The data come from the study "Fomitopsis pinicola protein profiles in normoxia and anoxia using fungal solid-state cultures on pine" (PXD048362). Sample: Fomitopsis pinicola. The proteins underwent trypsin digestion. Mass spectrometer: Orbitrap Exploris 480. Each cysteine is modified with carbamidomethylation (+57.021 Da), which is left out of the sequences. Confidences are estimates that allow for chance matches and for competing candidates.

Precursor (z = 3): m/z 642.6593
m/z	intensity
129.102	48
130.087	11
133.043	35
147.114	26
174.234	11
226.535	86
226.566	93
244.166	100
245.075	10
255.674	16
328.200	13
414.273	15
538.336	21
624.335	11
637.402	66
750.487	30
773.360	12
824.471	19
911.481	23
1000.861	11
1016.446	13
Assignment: KAQPIVICNEDDEGIPK
Confidence in the match: near certain
Could also be: none in contention
Molecular formula: C82H136N22O29S | Calculated mass: 1924.9564 Da | Mass error: -0.2 ppm | Matched intensity: 60% | Protein: glutamine--fructose-6-phosphate transaminase (isomerizing) (FOMPIDRAFT_1025697, S8F1D6) | Protein positions: 630-646
Explained peaks:
y2	244.166
b6	637.402
y1-H2O	129.102
immonium C(cam)	133.043
b7	750.487
y1	147.114
b5	538.336
y4	414.273
y9	1016.446
b3	328.200
y7	773.360
y1-NH3	130.087
internal ED	245.075